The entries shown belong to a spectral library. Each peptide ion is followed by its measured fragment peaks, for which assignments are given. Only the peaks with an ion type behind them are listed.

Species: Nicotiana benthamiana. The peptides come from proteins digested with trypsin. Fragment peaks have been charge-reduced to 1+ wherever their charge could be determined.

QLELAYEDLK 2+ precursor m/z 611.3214
101.071 | 121 a1; 102.055 | 300 imm. E; 129.102 | 224 y1-H2O; 130.086 | 136 y1-NH3; 136.076 | 149 imm. Y;
147.113 | 332 y1; 214.155 | 520 a2; 215.139 | 94 int(LE-CO); 224.139 | 196 b2-H2O; 225.123 | 312 b2-NH3;
242.150 | 180 b2; 243.134 | 84 int(LE); 260.197 | 494 y2; 353.181 | 132 b3-H2O; 354.165 | 368 b3-NH3;
371.192 | 136 b3; 375.223 | 189 y3; 408.140 | 147 int(YED); 467.248 | 184 b4-NH3; 479.177 | 96 int(AYED);
504.266 | 230 y4; 537.302 | 100 b5-H2O; 667.329 | 708 y5; 738.366 | 999 y6; 851.450 | 565 y7;
944.434 | 458 b8-H2O; 962.480 | 177 y8-H2O; 980.493 | 797 y8; 1093.575 | 131 y9
Conf.: 99%

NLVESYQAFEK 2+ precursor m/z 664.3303
120.081 | 67 imm. F; 129.102 | 168 y1-H2O; 136.076 | 80 imm. Y; 147.113 | 109 y1; 200.139 | 999 a2;
201.124 | 85 int(VE-CO); 228.134 | 496 b2; 229.118 | 54 int(VE); 327.202 | 247 b3; 423.223 | 96 y3;
494.261 | 140 y4; 622.319 | 62 y5; 785.382 | 96 y6; 872.413 | 362 y7; 983.445 | 115 y8-H2O;
1001.455 | 734 y8; 1100.523 | 740 y9
Conf.: 99%

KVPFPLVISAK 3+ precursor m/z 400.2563
120.081 | 264 imm. F; 129.102 | 303 y1-H2O; 130.086 | 76 y1-NH3; 147.113 | 192 y1; 185.165 | 86 int(LV-CO);
201.123 | 29 y2-NH3; 211.144 | 64 b2-NH3; 213.160 | 86 int(LV); 217.133 | 63 int(PF-CO); 218.150 | 164 y2;
228.171 | 34 b2; 245.128 | 141 int(PF); 282.181 | 32 int(VIS-H2O); 300.191 | 33 int(VIS); 305.182 | 503 y3;
308.197 | 34 b3-NH3; 310.212 | 47 int(PLV); 325.223 | 102 b3; 342.180 | 34 int(PFP); 418.266 | 531 y4;
444.297 | 95 a4; 455.265 | 242 b4-NH3; 472.291 | 999 b4; 517.334 | 726 y5; 569.344 | 228 b5;
630.418 | 259 y6; 654.434 | 39 a6; 682.428 | 205 b6; 727.471 | 272 y7
Conf.: 99%

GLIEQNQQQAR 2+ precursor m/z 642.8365
143.118 | 231 a2; 171.113 | 191 b2; 175.119 | 233 y1; 215.139 | 57 int(IE-CO); 243.133 | 161 int(IE);
246.156 | 185 y2; 284.197 | 220 b3; 374.214 | 162 y3; 413.238 | 63 b4; 428.211 | 50 y7-NH3²⁺;
492.730 | 44 y8-NH3²⁺; 502.273 | 264 y4; 613.304 | 61 y5-NH3; 630.331 | 193 y5; 727.351 | 57 y6-NH3;
744.374 | 639 y6; 855.406 | 152 y7-NH3; 872.432 | 737 y7; 983.464 | 92 y8-H2O; 984.451 | 170 y8-NH3;
1001.475 | 999 y8; 1097.534 | 69 y9-NH3; 1114.559 | 260 y9
Conf.: 99%

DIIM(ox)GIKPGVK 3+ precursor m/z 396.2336
129.102 | 200 y1-H2O; 130.086 | 109 y1-NH3; 147.113 | 176 y1; 201.123 | 999 a2; 229.118 | 82 b2;
400.255 | 127 y4; 698.455 | 270 y7; 781.494 | 183 y8-CH4SO; 845.491 | 364 y8; 894.576 | 154 y9-CH4SO;
958.575 | 352 y9
Conf.: 99%